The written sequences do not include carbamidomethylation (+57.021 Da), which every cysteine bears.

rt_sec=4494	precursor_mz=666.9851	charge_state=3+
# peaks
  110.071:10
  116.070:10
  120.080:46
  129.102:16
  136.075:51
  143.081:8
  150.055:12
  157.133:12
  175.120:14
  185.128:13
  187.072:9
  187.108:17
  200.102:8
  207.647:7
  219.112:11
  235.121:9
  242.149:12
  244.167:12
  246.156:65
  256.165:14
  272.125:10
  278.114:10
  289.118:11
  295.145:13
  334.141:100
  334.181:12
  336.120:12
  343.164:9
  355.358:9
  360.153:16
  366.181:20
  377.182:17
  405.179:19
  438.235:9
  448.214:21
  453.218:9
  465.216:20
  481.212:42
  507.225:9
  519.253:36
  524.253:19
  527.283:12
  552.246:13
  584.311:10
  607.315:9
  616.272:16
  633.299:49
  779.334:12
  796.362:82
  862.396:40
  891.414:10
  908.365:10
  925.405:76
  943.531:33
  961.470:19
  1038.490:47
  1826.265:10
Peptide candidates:
#1 LAAEAAGYDVLEYNASDAR: 99%
Elemental formula: C86H131N23O32
Theoretical neutral mass: 1997.9330 Da
Precursor error: +0.2 ppm
Bond coverage: 13 of 18
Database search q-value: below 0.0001
From protein: Replication factor C subunit 1 (TGME49_235170, S8GEA3)
Protein positions: 689-707
Labelled peaks: 175.120 [y_1]; 246.156 [y_2]; 448.214 [y_4]; 519.253 [y_5]; 633.299 [y_6]; 796.362 [y_7]; 925.405 [y_8]; 1038.490 [y_9]; 185.128 [b_2]; 256.165 [b_3]; 527.283 [b_6]; 584.311 [b_7]; 862.396 [b_9]; 961.470 [b_10]; 616.272 [y_6-NH3]; 779.334 [y_7-NH3]; 438.235 [b_5-H2O]; 157.133 [a_2]; 143.081 [int AA]; 187.072 [int DA]; 200.102 [int AAG]; 272.125 [int AAE]; 278.114 [int YN]; 336.120 [int GYD]; 343.164 [int AAEA]; 136.075 [imm(Y)]

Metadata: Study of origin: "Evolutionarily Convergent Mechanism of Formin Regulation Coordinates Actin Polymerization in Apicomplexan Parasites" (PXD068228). The sample was taken from Toxoplasma gondii ME49. Sample conditions: strain: ME49; extract: in-gel tryptic digest. Proteins were proteolysed with trypsin. Spectra were acquired on Orbitrap Eclipse.